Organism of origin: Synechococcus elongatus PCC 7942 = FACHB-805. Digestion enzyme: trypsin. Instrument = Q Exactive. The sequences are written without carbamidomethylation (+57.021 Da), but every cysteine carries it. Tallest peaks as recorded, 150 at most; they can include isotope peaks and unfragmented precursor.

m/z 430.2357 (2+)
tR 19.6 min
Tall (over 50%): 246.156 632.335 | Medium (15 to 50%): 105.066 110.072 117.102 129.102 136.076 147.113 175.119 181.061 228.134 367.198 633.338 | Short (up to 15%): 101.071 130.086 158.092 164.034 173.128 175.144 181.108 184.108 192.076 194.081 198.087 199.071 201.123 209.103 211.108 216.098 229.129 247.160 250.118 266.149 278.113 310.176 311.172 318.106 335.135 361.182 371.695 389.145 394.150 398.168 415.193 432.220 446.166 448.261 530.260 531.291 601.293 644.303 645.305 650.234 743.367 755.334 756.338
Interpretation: VQTVADAR
P(correct): 99%
Molecular formula: C35H62N12O13
Mass error: +1.1 ppm
Explained intensity: 42%
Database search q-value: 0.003
Protein's organism: Synechococcus elongatus
Measured neutral mass: 858.457 Da
Specificity: one end was not made by the enzyme
Fragment annotation: Q immonium (101.07); y_1-NH3 (158.09); y_1 (175.12); b_2-NH3 (211.11); b_2 (228.13); y_2-NH3 (229.13); y_2 (246.16); y_2 13C (247.16); y_5^2 (266.15); b_3-H2O (311.17); y_3 (361.18); y_7-H2O^2 (371.70); y_4-NH3 (415.19); y_4 (432.22); y_5 (531.29); y_6 (632.34); y_6 13C (633.34); y_7-NH3 (743.37)